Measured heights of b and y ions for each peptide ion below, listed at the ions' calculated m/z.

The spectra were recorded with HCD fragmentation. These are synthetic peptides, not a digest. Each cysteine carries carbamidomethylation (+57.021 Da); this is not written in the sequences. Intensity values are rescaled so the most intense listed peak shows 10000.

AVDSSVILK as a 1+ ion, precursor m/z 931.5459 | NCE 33
147.113, 2983 <y1>; 171.113, 1754 <b2>; 260.197, 4385 <y2>; 286.140, 4036 <b3>; 373.172, 3508 <b4>;
373.281, 8770 <y3>; 460.204, 9297 <b5>; 472.349, 2808 <y4>; 559.272, 10000 <b6>; 559.381, 1754 <y5>;
646.413, 4036 <y6>; 672.356, 5264 <b7>; 761.440, 2280 <y7>; 785.440, 877 <b8>; 860.509, 175 <y8>

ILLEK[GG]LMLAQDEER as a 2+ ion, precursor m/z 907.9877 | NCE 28
175.119, 900 <y1>; 227.175, 3301 <b2>; 304.162, 1100 <y2>; 340.259, 1300 <b3>; 433.204, 1200 <y3>;
469.302, 1000 <b4>; 548.231, 1801 <y4>; 673.840, 1899 <y10^2>; 676.290, 3201 <y5>; 711.440, 2900 <b5>;
738.362, 2000 <y11^2>; 747.327, 8398 <y6>; 794.904, 5498 <y12^2>; 824.524, 2900 <b6>; 851.446, 2500 <y13^2>;
860.411, 6699 <y7>; 955.565, 2800 <b7>; 991.451, 10000 <y8>; 1068.649, 2900 <b8>; 1104.535, 8799 <y9>;
1139.686, 1500 <b9>; 1267.744, 500 <b10>; 1346.673, 3401 <y10>; 1382.771, 300 <b11>; 1475.716, 1899 <y11>;
1511.814, 300 <b12>; 1588.800, 1300 <y12>; 1640.856, 300 <b13>

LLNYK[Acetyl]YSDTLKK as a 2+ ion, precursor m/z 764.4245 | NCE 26
147.113, 1899 <y1>; 227.175, 2900 <b2>; 275.208, 900 <y2>; 341.218, 2600 <b3>; 489.340, 1700 <y4>;
504.282, 400 <b4>; 594.319, 1700 <y9^2>; 651.340, 10000 <y10^2>; 674.387, 1000 <b5>; 691.398, 1899 <y6>;
707.882, 3701 <y11^2>; 854.462, 5098 <y7>; 1024.567, 4299 <y8>; 1039.510, 300 <b8>; 1187.631, 4399 <y9>;
1301.674, 6001 <y10>

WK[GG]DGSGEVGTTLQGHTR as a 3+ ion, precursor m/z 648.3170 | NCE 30
175.119, 1300 <y1>; 276.167, 1801 <y2>; 299.656, 1200 <y5^2>; 356.198, 1801 <y6^2>; 406.722, 1100 <y7^2>;
413.226, 1700 <y3>; 429.224, 1801 <b2>; 437.688, 700 <b7^2>; 457.246, 900 <y8^2>; 470.247, 7598 <y4>;
485.757, 2000 <y9^2>; 515.733, 700 <b9^2>; 535.291, 3000 <y10^2>; 544.251, 1200 <b3>; 598.306, 10000 <y5>;
688.305, 800 <b5>; 700.350, 700 <y14^2>; 711.390, 7100 <y6>; 745.326, 1000 <b6>; 757.863, 3201 <y15^2>;
812.437, 7202 <y7>; 874.369, 7100 <b7>; 878.932, 900 <y16^2>; 913.485, 3101 <y8>; 970.506, 9399 <y9>;
973.437, 2700 <b8>; 1030.459, 1801 <b9>; 1069.575, 2400 <y10>